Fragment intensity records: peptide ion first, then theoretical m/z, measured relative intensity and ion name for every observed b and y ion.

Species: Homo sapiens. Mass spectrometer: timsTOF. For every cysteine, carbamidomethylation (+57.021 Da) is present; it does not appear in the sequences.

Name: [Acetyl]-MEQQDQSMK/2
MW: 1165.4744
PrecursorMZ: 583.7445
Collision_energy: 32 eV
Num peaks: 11
278.1533 274 y2
303.1009 277 b2
365.1853 452 y3
493.2439 350 y4
559.2181 230 b4
608.2708 695 y5
674.2450 243 b5
736.3294 999 y6
864.3880 237 y7
889.3356 145 b7
993.4306 569 y8

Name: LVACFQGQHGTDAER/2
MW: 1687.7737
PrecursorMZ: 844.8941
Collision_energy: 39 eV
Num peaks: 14
284.1969 582 b3
304.1616 532 y2
375.1987 194 y3
490.2256 496 y4
591.2733 431 y5
591.2960 633 b5
648.2947 446 y6
719.3545 999 b6
785.3536 554 y7
904.4346 481 b8
970.4337 431 y9
1098.4923 352 y10
1245.5607 388 y11
1314.5896 496 b12

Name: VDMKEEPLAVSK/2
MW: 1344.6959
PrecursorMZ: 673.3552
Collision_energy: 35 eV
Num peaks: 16
346.1431 999 b3
404.2504 359 y4
474.2381 757 b4
603.2807 437 b5
614.3872 656 y6
732.3232 585 b6
743.4298 702 y7
829.3760 406 b7
872.4724 765 y8
942.4601 375 b8
1000.5673 562 y9
1013.4972 695 b9
1112.5657 312 b10
1131.6078 554 y10
1199.5977 632 b11
1246.6348 304 y11

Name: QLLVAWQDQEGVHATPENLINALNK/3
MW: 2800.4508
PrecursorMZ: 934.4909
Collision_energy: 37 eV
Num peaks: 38
242.1499 233 b2
261.1557 225 y2
355.2340 313 b3
374.2398 194 y3
450.2691 176 y8²⁺
454.3024 189 b4
525.3395 272 b5
559.3198 160 y5
563.3168 282 y10²⁺
649.3591 184 y12²⁺
672.4039 132 y6
711.4188 225 b6
717.8886 233 y13²⁺
752.8808 274 b13²⁺
785.4880 129 y7
788.3994 310 b14²⁺
795.9335 290 y15²⁺
838.9232 386 b15²⁺
839.4774 248 b7
860.4548 217 y16²⁺
899.5309 168 y8
924.4841 98 y17²⁺
954.5043 202 b8
981.9976 155 y18²⁺
1046.0269 386 y19²⁺
1065.5343 282 b19²⁺
1082.5629 160 b9
1122.0764 88 b20²⁺
1125.6262 140 y10
1139.0665 176 y20²⁺
1174.5851 999 y21²⁺
1211.6055 140 b10
1224.1193 479 y22²⁺
1226.6740 72 y11
1268.6270 135 b11
1271.1584 251 b23²⁺
1280.6614 557 y23²⁺
1434.7699 116 y13

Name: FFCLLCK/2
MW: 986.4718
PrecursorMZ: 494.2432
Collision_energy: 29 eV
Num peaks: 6
307.1435 999 y2
455.1747 266 b3
533.3116 433 y4
693.3422 773 y5
840.4106 389 y6
841.3735 246 b6

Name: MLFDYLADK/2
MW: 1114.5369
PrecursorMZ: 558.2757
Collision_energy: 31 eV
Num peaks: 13
245.1318 47 b2
262.1397 72 y2
333.1768 127 y3
392.2002 36 b3
446.2609 134 y4
507.2272 17 b4
609.3243 157 y5
670.2905 24 b5
724.3512 480 y6
783.3746 27 b6
854.4117 26 b7
871.4196 999 y7
984.5037 204 y8

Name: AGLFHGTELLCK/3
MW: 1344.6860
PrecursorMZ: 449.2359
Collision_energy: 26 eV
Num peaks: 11
307.1435 149 y2
420.2275 292 y3
479.2448 999 y8²⁺
533.3116 373 y4
552.7789 472 y9²⁺
609.3210 329 y10²⁺
637.8317 481 y11²⁺
763.4019 198 y6
813.3890 310 b8
820.4233 130 y7
957.4822 225 y8